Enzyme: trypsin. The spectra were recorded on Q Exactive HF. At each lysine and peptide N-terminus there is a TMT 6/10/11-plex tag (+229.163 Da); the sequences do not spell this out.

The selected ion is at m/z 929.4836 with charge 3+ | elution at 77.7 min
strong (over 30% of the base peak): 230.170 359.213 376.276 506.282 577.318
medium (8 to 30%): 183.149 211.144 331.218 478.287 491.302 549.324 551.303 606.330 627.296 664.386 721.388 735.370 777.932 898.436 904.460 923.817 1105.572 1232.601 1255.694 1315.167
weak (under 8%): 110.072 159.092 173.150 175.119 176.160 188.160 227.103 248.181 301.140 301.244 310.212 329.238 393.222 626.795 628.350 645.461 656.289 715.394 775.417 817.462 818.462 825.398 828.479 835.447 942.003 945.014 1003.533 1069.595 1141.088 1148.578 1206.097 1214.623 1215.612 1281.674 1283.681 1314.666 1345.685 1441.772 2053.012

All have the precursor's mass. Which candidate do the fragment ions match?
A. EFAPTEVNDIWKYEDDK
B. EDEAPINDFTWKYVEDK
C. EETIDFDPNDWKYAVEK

EFAPTEVNDIWKYEDDK, option A. Counting the matched b and y ions gives 26 for A, 6 for B and 4 for C.

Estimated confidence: 0.99
Marked peaks: 159.092 (imm(W)); 230.170 (cleaved tag); 331.218 (a1); 359.213 (b1); 376.276 (y1); 478.287 (a2); 491.302 (y2); 506.282 (b2); 549.324 (a3); 577.318 (b3); 606.330 (y3); 628.350 (y6++); 656.289 (internal PTEVND); 721.388 (y7++); 735.370 (y4); 775.417 (b5); 777.932 (y8++); 835.447 (y9++); 898.436 (y5); 904.460 (b6); 923.817 (precursor-NH3+++); 942.003 (y11++); 945.014 (b12++); 1003.533 (b7); 1105.572 (y14++); 1141.088 (y15++); 1148.578 (b15++); 1206.097 (b16++); 1214.623 (y16++); 1232.601 (b9); 1255.694 (y6); 1345.685 (b10); 1441.772 (y7)